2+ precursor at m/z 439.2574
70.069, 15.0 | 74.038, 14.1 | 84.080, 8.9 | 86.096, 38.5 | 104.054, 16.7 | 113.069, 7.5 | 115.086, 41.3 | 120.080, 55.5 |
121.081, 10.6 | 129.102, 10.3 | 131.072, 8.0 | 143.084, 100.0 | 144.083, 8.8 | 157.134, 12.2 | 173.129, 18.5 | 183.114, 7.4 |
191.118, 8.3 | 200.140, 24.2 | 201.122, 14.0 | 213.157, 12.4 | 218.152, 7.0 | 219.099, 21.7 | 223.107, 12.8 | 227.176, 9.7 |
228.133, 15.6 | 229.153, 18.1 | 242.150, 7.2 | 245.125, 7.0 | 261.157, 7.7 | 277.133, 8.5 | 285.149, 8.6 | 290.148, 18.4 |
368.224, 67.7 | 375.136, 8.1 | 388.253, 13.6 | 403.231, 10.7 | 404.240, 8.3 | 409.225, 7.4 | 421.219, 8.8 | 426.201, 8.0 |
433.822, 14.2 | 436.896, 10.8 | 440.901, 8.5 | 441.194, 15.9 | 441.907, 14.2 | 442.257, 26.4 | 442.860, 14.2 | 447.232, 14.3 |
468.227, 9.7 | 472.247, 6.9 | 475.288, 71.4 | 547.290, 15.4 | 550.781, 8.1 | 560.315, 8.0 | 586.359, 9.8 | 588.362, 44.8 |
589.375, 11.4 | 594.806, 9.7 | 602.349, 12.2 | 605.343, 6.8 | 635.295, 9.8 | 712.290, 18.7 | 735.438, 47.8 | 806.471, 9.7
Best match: AAFLSAVAK, 99%
PTMs: none; Chemical formula: C41H68N10O11; Calculated mass: 876.5069 Da; Precursor mass error: -7.6 ppm; Share of listed intensity explained: 44%; Cleavages seen: 6 of 8; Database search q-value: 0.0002; Protein: Aconitate hydratase B (acnB, Q88KF1); Position in protein: 65-73; Neutral mass: 876.500 Da; Order not shown by the fragments: A6-V7, A8-K9
Identified fragments:
mz,ion
84.080,imm. K-NH3
86.096,imm. L/I
115.086,a(2)+
120.080,imm. F
129.102,y(1)-H2O+
200.140,y(2)-H2O+
201.122,y(2)-NH3+
218.152,y(2)+
242.150,AVA internal
290.148,b(3)+
368.224,y(7)++
388.253,y(4)+
403.231,b(4)+
472.247,b(5)-H2O+
475.288,y(5)+
588.362,y(6)+
735.438,y(7)+
806.471,y(8)+

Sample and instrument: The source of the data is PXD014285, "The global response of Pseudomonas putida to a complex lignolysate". Derived from Pseudomonas putida KT2440. Pseudomonas putida KT2440 was grown on a lignin-derived liquor from sorghum biomass (BCD liquor) and on a model aromatic compound to compare global protein responses. Proteomics of cell pellets was compared across culture conditions and growth times. Sample details: strain: KT2440; material: cell pellet; time: 10 hours. Proteolysis: trypsin. Data acquired on 6550 iFunnel Q-TOF LC/MS.